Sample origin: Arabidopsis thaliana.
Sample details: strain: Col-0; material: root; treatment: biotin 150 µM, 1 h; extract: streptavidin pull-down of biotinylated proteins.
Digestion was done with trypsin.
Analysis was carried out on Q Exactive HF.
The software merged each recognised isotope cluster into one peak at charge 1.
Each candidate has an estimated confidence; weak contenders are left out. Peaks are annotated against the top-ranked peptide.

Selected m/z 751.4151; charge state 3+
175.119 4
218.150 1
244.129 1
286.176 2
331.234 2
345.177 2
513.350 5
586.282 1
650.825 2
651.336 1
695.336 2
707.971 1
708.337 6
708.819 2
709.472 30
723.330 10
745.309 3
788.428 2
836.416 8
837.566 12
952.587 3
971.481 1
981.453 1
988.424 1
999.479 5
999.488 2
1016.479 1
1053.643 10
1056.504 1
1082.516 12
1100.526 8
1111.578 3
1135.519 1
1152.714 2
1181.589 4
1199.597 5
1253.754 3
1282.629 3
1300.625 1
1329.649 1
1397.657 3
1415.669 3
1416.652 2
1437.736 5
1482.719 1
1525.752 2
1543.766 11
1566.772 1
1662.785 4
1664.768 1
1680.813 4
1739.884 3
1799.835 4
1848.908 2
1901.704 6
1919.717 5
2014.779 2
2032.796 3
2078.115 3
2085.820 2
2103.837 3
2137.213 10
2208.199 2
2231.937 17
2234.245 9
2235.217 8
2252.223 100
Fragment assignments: y1 +R = 175.119, y4 +PIK = 513.350, y6 +PV = 709.472, y7 +K = 837.566, y8 +D = 952.587, y9 +T = 1053.643, y10 +V = 1152.714, y11 +T = 1253.754, y17 = 2137.213, b5 = 723.330, b6 +L = 836.416, b7 +Y = 999.479, b8 +T = 1100.526, b9 +V = 1199.597, b10^2 +T = 650.825, b11 +D = 1415.669, b11^2 = 708.337, b12 +K = 1543.766, b14 +PV = 1739.884, b17 +PIK = 2078.115, b8-H2O = 1082.516, b9-H2O = 1181.589, b10-H2O = 1282.629, b11-H2O = 1397.657, b12-H2O = 1525.752, a5 = 695.336, a7 = 971.481, parent = 2252.223, int. DK = 244.129, int. TDK = 345.177
Match: DRQWHLYTVTDKPVPIKR
Posterior probability: 99%
Other candidates: nothing close
Modifications: none | Calculated mass: 2251.2226 Da | Bonds covered: 11 of 17